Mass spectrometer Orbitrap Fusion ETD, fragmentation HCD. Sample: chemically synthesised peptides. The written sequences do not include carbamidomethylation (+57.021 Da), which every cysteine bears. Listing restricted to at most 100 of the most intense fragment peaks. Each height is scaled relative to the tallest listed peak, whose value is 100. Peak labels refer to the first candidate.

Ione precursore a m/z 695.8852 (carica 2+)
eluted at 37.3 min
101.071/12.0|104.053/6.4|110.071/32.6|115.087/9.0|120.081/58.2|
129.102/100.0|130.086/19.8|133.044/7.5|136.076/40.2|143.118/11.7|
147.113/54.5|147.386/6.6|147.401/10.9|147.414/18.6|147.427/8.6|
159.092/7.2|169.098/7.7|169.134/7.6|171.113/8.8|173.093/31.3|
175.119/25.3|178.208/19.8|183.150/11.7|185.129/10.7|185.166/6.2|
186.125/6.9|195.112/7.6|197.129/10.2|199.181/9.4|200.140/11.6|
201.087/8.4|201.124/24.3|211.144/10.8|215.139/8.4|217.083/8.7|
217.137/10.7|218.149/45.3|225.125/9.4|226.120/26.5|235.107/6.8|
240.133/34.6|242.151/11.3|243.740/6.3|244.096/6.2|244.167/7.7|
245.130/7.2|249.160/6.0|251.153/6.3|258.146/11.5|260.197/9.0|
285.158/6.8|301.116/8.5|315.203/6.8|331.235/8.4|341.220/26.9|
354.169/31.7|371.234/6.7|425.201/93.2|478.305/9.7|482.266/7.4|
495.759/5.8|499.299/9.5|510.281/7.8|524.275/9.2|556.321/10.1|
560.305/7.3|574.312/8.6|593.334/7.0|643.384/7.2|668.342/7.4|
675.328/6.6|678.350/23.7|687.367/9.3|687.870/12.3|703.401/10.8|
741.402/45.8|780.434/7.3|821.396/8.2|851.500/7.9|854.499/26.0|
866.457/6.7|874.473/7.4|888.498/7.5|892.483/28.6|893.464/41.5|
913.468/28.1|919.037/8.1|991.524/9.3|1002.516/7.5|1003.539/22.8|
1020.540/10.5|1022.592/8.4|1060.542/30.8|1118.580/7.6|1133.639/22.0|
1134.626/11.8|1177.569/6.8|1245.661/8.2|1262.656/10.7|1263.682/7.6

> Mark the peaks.
101.07 (immonium Q), 120.08 (immonium F), 129.10 (y1-H2O), 130.09 (y1-NH3), 147.11 (y1), 200.14 (y2-H2O), 201.12 (y2-NH3), 218.15 (y2), 240.13 (b2-H2O), 258.15 (b2), 331.24 (y3), 371.23 (b3), 478.31 (y4), 482.27 (b4-NH3), 499.30 (b4), 556.32 (b5), 593.33 (y5), 687.37 (precursor-NH3 2+), 687.87 (precursor-NH3 2+ 13C), 780.43 (b7-H2O), 874.47 (y8-H2O), 892.48 (y8), 913.47 (b8), 1002.52 (y9-H2O), 1003.54 (y9-NH3), 1020.54 (y9), 1060.54 (b9), 1133.64 (y10), 1134.63 (y10 13C), 1245.66 (y11-NH3), 1262.66 (y11)

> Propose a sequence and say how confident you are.
1. KELQGLEDFIAK, almost certain